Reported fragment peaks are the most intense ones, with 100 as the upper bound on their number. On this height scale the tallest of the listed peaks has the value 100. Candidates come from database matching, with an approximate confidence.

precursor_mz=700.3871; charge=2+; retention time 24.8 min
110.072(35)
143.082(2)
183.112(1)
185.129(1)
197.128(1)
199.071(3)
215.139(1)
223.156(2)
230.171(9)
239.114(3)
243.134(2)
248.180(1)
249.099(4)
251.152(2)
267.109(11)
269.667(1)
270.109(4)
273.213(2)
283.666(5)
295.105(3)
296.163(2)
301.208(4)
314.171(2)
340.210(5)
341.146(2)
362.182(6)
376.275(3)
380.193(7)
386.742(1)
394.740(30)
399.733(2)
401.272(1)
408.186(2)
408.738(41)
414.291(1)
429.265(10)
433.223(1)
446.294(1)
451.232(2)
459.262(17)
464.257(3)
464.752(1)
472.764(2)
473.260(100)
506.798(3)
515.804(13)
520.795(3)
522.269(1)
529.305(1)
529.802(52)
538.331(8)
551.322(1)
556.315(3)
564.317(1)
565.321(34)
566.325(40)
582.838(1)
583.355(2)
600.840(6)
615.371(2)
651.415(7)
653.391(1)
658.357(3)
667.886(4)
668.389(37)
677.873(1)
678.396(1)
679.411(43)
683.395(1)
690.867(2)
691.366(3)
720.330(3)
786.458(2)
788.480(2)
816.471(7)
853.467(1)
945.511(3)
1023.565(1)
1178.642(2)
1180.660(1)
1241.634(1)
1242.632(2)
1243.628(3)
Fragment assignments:
y_1+ +K[+229.1629] 376.28
y_3+ +YN 653.39
y_5+ +AE 853.47
y_7+ +GI 1023.57
b_3-H2O+ 529.31
b_5-CH4SO+ 683.40
p-CH4SO++ 668.39
cleaved tag 230.17
Plausible peptides:
- [+229.1629]-M[+15.9949]GIAEYNK[+229.1629], 0.90
Molecular formula: C56[13C]8H104N12[15N]2O18S; Mass error: +1.0 ppm; Cleavages seen: 4 of 7; From protein: Isoleucine--tRNA ligase, cytoplasmic (Iars1, F1LS86); Species: Rattus norvegicus

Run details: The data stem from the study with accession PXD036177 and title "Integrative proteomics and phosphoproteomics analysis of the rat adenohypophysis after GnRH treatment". Species: Rattus norvegicus. Sample details: material: adenohypophysis; multiplexed conditions: negative control and GnRH (gonadorelin) treated. The digesting enzyme was trypsin. MS instrument: Q Exactive HF | fragmentation: HCD.